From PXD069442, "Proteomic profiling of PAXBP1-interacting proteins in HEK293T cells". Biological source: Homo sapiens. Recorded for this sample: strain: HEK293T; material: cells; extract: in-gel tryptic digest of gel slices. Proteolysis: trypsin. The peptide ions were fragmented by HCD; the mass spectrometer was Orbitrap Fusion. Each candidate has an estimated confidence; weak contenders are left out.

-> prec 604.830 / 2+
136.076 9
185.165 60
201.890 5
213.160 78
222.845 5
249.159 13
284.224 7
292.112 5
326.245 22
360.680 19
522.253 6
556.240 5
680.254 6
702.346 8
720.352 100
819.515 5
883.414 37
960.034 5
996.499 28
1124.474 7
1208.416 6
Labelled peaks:
136.076: imm(Y)
185.165: a(2)
213.160: b(2)
326.245: b(3)
360.680: y(7)++
522.253: y(5)
702.346: y(7)-H2O
720.352: y(7)
883.414: y(8)
996.499: y(9)
Best candidate: VILYPTSNSSK
Chance of being right: 90%
Mods: none
Cleavages seen: 4 of 10
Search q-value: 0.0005
Species: Homo sapiens
Observed mass: 1207.645 Da
Order taken from the database: V1-I2, P5-T6, S7-K11